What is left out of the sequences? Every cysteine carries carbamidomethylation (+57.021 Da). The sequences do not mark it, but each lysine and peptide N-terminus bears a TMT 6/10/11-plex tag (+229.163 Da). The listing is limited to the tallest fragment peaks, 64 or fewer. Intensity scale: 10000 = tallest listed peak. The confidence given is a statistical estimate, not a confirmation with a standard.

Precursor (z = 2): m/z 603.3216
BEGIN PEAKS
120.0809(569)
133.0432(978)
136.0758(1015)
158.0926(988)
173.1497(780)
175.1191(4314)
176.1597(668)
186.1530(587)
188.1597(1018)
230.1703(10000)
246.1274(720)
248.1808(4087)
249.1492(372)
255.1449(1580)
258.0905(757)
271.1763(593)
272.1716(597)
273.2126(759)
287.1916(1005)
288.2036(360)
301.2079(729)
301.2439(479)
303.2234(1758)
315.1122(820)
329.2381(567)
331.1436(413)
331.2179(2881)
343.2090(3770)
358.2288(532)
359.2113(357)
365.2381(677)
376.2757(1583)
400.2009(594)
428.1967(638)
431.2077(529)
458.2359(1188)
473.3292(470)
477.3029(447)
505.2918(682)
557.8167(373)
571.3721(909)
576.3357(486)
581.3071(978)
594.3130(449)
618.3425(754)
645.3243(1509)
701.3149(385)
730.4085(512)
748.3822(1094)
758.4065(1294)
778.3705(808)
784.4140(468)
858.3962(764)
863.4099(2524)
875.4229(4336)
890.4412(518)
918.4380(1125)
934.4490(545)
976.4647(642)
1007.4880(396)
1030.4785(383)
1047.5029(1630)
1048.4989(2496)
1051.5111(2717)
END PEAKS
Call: TPCGLCLR (confident, 99%)
Calculated monoisotopic mass: 1204.6259 Da; Share of listed intensity explained: 47%; Bonds covered: 7 of 7; Protein's organism: Homo sapiens; Order not fixed by the main ion series: none
Fragment annotation: 133.0432 imm. C(cam), 158.0926 y1-NH3, 175.1191 y1, 230.1703 cleaved tag, 271.1763 y2-NH3, 288.2036 y2, 303.2234 a1, 315.1122 PCG internal, 331.1436 CGL internal, 331.2179 b1, 428.1967 PCGL internal, 431.2077 y3-NH3, 594.3130 p-H2O²⁺, 618.3425 y5, 645.3243 b4, 701.3149 PCGLCL internal, 730.4085 a5, 758.4065 b5, 778.3705 y6, 858.3962 y7-NH3, 875.4229 y7, 890.4412 a6, 918.4380 b6

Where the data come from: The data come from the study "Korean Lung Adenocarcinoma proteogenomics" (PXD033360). The material is from Homo sapiens. Sample details: material: lung tissue; clinical group: never-smoker lung adenocarcinoma without EGFR or ALK alteration; extract: tryptic peptides, high-pH reversed-phase fraction, global proteome; fraction: 1. The digesting enzyme was trypsin. Note that the data were acquired on Q Exactive with HCD fragmentation.